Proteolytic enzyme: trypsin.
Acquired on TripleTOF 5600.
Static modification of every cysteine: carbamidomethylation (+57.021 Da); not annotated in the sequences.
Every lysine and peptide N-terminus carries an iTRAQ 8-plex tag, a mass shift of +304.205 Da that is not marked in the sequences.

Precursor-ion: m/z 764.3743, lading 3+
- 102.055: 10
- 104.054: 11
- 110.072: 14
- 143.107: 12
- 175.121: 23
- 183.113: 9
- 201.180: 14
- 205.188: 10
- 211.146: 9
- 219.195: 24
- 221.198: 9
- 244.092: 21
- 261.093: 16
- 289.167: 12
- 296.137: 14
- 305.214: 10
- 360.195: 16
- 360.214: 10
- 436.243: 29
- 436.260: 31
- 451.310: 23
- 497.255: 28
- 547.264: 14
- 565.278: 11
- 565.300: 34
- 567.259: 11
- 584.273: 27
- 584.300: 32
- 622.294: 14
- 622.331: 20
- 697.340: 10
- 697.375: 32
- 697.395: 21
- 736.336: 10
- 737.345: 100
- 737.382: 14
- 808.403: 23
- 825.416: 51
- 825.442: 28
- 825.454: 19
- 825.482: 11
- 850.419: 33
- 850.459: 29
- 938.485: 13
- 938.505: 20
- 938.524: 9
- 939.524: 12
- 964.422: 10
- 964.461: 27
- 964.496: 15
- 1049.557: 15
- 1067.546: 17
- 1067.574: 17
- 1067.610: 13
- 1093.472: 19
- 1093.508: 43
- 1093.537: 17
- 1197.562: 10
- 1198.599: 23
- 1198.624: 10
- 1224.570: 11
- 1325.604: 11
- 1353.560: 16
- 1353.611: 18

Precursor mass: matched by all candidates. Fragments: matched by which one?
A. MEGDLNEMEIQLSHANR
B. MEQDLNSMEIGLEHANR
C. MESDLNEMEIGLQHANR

Answer: A

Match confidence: firm
Identified fragments:
b4	737.345
b7	1093.508
b2	565.300
b5	850.419
y5	584.300
y6	697.375
b1	436.260
y7	825.442
y4	497.255
b6	964.461
y7-NH3	808.403
y10	1198.599
y1	175.121
int NE	244.092
b9	1353.611
y9	1067.546
int EM	261.093
y3	360.195
y9-H2O	1049.557
immonium H	110.072
int SHA	296.137
y2	289.167
a9	1325.604
b8	1224.570
y5-NH3	567.259
immonium M	104.054
immonium E	102.055
tag ion	305.214
y8	938.524